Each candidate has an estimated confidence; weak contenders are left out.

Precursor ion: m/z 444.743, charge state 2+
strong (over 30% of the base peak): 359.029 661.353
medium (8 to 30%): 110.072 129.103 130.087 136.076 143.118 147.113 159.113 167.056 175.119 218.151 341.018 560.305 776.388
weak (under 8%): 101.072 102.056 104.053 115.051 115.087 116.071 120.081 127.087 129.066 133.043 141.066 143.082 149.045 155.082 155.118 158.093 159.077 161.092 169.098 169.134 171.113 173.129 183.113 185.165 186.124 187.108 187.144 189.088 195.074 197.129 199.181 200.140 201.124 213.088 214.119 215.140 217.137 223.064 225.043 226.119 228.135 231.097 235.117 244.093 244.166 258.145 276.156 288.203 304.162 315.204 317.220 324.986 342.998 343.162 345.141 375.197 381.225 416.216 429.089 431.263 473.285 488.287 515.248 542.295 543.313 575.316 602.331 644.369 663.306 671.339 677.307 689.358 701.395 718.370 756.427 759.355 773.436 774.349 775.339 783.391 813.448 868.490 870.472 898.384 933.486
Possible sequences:
1) GGLTENVAK	99%
PTMs: none; Theoretical neutral mass: 887.4712 Da; Share of listed intensity explained: 29%; Cleavages seen: 7 of 8; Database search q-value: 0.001; Source protein: ABC transporter, putative (Tb10.61.0840, Q387W0); Location: 352-360; Protein's organism: Trypanosoma brucei; Order taken from the database: none
Labelled peaks: 102.06 = E immonium, 115.05 = b2+, 129.10 = y1-H2O+, 130.09 = y1-NH3+, 147.11 = y1+, 200.14 = a3+, 201.12 = y2-NH3+, 218.15 = y2+, 228.14 = b3+, 317.22 = y3+, 343.16 = int(ENV), 345.14 = int(TEN), 431.26 = y4+, 542.30 = y5-H2O+, 560.31 = y5+, 661.35 = y6+, 671.34 = b7+, 756.43 = y7-H2O+, 813.45 = y8-H2O+

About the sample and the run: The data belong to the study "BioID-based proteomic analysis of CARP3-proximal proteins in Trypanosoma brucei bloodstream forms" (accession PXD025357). The sample was sourced from Trypanosoma brucei. Recorded for this sample: material: cells; time: bloodstream form. The digesting enzyme was trypsin. MS used: Q Exactive. Peaks come from MaxQuant's processed lists, in which most multiply charged fragments are given as 1+.